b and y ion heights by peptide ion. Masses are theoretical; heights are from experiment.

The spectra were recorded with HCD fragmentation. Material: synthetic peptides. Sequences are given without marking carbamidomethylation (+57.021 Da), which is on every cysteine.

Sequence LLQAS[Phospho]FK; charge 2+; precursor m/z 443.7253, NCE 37
147.113 100 y(1)
227.175 34 b(2)
294.181 67 y(2)
461.180 10 y(3)
773.359 9 y(6)

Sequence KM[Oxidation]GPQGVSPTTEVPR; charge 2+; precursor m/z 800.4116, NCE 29
272.172 33 y(2)
276.138 22 b(2)
371.240 33 y(3)
634.336 11 y(12)++
662.846 22 y(13)++
714.360 22 b(7)
736.364 22 y(14)++
799.431 56 y(7)
886.463 100 y(8)
985.531 11 y(9)
1042.553 56 y(10)
1267.664 11 y(12)
1324.686 44 y(13)

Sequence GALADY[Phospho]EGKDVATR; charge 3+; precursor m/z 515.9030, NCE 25
129.066 4 b(2)
175.119 1 y(1)
242.150 9 b(3)
276.167 1 y(2)
313.187 2 b(4)
347.204 3 y(3)
373.711 2 y(7)++
446.272 2 y(4)
559.748 9 y(9)++
561.299 3 y(5)
617.261 42 y(10)++
652.780 100 y(11)++
709.322 30 y(12)++
746.416 2 y(7)
875.458 1 y(8)

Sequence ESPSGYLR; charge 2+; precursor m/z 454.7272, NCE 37
175.119 19 y(1)
217.082 3 b(2)
288.203 8 y(2)
346.690 16 y(6)++
451.266 6 y(3)
508.288 37 y(4)
595.320 100 y(5)
692.373 28 y(6)
779.405 1 y(7)

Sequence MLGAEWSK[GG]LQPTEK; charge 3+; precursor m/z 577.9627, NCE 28
147.113 11 y(1)
245.132 28 b(2)
276.155 6 y(2)
302.153 5 b(3)
373.190 3 b(4)
377.203 5 y(3)
474.256 100 y(4)
479.272 6 y(7)++
502.233 4 b(5)
522.788 7 y(8)++
565.787 2 b(9)++
602.314 23 y(5)
615.828 22 y(9)++
680.349 11 y(10)++
715.398 37 y(6)
715.867 12 y(11)++
744.378 86 y(12)++
800.920 40 y(13)++
957.536 15 y(7)
1017.482 3 b(8)
1044.568 32 y(8)
1230.648 11 y(9)

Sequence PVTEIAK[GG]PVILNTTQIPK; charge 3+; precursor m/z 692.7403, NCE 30
147.113 13 y(1)
197.128 100 b(2)
244.166 92 y(2)
298.176 28 b(3)
357.250 14 y(3)
401.227 1 y(7)++
427.219 61 b(4)
475.769 5 b(8)++
485.308 6 y(4)
525.303 25 b(9)++
540.303 51 b(5)
581.845 15 b(10)++
586.356 15 y(5)
611.340 40 b(6)
612.372 28 y(11)++
638.387 4 b(11)++
687.404 28 y(6)
733.440 17 y(12)++
768.959 5 y(13)++
796.456 6 b(14)++
801.446 69 y(7)
825.501 8 y(14)++
853.478 39 b(7)
914.531 80 y(8)
940.546 6 y(16)++
1027.615 47 y(9)
1049.599 11 b(9)
1126.683 6 y(10)
1162.683 5 b(10)
1223.736 81 y(11)
1275.767 2 b(11)

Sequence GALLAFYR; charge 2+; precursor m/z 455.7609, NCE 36
129.066 6 b(2)
175.119 27 y(1)
242.150 27 b(3)
338.182 9 y(2)
485.251 26 y(3)
556.288 100 y(4)
669.372 66 y(5)
782.456 12 y(6)

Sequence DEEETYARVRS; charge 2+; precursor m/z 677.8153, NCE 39
106.050 2 y(1)
245.077 100 b(2)
262.151 12 y(2)
294.682 2 y(5)++
361.219 14 y(3)
374.119 35 b(3)
376.214 7 y(6)++
426.738 30 y(7)++
491.259 29 y(8)++
503.162 7 b(4)
555.781 30 y(9)++
588.358 4 y(5)
620.302 54 y(10)++
625.294 16 b(10)++
751.421 4 y(6)
852.469 6 y(7)
981.511 3 y(8)
994.411 6 b(8)

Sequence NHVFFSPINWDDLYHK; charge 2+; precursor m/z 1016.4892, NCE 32
147.113 3 y(1)
252.109 100 b(2)
284.172 19 y(2)
351.178 75 b(3)
447.235 6 y(3)
498.246 19 b(4)
560.319 8 y(4)
645.314 9 b(5)
675.346 6 y(5)
732.346 8 b(6)
790.373 5 y(6)
829.399 2 b(7)
942.483 3 b(8)
959.468 3 y(15)++
976.452 5 y(7)
1056.526 3 b(9)
1090.495 6 y(8)
1300.632 25 y(10)
1357.632 2 b(11)
1387.664 19 y(11)
1472.659 1 b(12)
1534.733 14 y(12)
1681.801 24 y(13)
1748.807 2 b(14)
1780.869 8 y(14)